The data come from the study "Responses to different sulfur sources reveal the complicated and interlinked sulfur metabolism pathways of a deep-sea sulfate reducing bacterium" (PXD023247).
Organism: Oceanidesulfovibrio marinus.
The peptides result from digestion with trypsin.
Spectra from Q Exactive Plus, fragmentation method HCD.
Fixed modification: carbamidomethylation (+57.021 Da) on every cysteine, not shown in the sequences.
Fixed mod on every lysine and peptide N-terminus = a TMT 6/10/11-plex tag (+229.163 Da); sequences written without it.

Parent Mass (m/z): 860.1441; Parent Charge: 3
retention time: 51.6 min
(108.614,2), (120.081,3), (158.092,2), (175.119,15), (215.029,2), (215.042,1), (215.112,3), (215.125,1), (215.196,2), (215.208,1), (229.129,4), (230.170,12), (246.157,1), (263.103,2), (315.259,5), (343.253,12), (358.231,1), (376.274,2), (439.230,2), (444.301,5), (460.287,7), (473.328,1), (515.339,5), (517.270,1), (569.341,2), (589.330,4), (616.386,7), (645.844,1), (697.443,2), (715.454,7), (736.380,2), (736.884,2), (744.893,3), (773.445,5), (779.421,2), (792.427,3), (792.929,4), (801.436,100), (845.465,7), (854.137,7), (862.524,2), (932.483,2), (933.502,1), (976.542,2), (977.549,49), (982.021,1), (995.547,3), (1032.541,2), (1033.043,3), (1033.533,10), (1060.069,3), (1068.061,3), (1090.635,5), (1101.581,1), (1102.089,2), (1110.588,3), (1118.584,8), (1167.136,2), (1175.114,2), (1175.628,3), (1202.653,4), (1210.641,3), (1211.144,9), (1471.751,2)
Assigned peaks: [(175.12, "y1"), (246.16, "y2"), (460.29, "y4"), (589.33, "y5"), (1033.53, "y9"), (517.27, "y9 2+"), (645.84, "y11 2+"), (744.89, "y13 2+"), (801.44, "y14 2+"), (932.48, "y16 2+"), (982.02, "y17 2+"), (1032.54, "y18 2+"), (1068.06, "y19 2+"), (1118.58, "y20 2+"), (343.25, "b1"), (444.30, "b2"), (515.34, "b3"), (616.39, "b4"), (715.45, "b5"), (862.52, "b6"), (977.55, "b7"), (1090.64, "b8"), (773.45, "b12 2+"), (995.55, "b16 2+"), (1060.07, "b17 2+"), (1110.59, "b18 2+"), (1167.14, "b19 2+"), (1202.65, "b20 2+"), (158.09, "y1-NH3"), (229.13, "y2-NH3"), (1471.75, "y13-NH3"), (736.38, "y13-NH3 2+"), (792.43, "y14-H2O 2+"), (792.93, "y14-NH3 2+"), (697.44, "b5-H2O"), (1101.58, "b18-H2O 2+"), (315.26, "a1"), (854.14, "p-H2O 3+"), (263.10, "int. FD"), (120.08, "Imm-F"), (230.17, "intact tag"), (736.88, "y13-NH3 2+ M+1"), (1033.04, "y18 2+ M+1"), (1102.09, "b18-H2O 2+ M+1")]
First choice: LTATVFDLPTTRPFAEETIAR (99%)
Modifications: only the fixed ones
Molecular formula: C114[13C]4H189N28[15N]O35
Intensity explained: 87%
Bonds covered: 15 of 20
Precursor neutral mass: 2577.410 Da
Stretches of unproven order: P9-T10, T11-R12, P13-E16